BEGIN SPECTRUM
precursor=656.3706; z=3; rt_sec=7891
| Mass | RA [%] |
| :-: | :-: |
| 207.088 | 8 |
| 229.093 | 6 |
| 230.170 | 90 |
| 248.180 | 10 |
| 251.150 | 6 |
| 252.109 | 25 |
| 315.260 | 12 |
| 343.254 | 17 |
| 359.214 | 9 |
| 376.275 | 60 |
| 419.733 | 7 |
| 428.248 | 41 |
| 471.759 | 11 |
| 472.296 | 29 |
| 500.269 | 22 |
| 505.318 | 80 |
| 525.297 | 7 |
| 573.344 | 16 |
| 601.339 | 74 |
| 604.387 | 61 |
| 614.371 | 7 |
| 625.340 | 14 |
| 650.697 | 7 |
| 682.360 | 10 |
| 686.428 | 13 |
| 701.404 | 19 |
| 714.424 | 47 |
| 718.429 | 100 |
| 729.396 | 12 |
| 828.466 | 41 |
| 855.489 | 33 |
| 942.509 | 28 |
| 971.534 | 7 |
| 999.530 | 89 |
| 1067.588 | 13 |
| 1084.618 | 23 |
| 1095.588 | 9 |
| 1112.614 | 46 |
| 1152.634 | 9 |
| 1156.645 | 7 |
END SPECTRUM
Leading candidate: (tmt)-IEEINNGLHNVEK(tmt)
Probability correct: 99%
Mods: a TMT 6/10/11-plex tag on the N-terminus and a TMT 6/10/11-plex tag on K13; Chemical formula: C80[13C]8H145N21[15N]2O27; Share of listed intensity explained: 90%; Bonds covered: 12 of 12; Protein match: Nesprin-2 (SYNE2, Q8WXH0); Position in protein: 3692-3704; Species: Homo sapiens; Order taken from the database: none
Annotation:
m/z 229.093: internal-NN
m/z 230.170: tag ion
m/z 251.150: internal-LH
m/z 252.109: internal-HN
m/z 315.260: a1
m/z 343.254: b1
m/z 376.275: y1
m/z 419.733: y5-NH3++
m/z 428.248: y5++
m/z 472.296: b2
m/z 505.318: y2
m/z 573.344: a3
m/z 601.339: b3
m/z 604.387: y3
m/z 625.340: b9++
m/z 650.697: p-NH3+++
m/z 682.360: b10++
m/z 686.428: a4
m/z 701.404: y4-NH3
m/z 714.424: b4
m/z 718.429: y4
m/z 828.466: b5
m/z 855.489: y5
m/z 942.509: b6
m/z 971.534: a7
m/z 999.530: b7
m/z 1084.618: a8
m/z 1095.588: b8-NH3
m/z 1112.614: b8

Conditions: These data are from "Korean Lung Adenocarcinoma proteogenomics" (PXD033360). Sampled organism(s): Homo sapiens. Sample conditions: material: lung tissue; clinical group: never-smoker lung adenocarcinoma without EGFR or ALK alteration; extract: tryptic peptides, high-pH reversed-phase fraction, global proteome; fraction: 11. The proteins underwent trypsin digestion. Mass spectrometer: Q Exactive. Fragmentation method: HCD.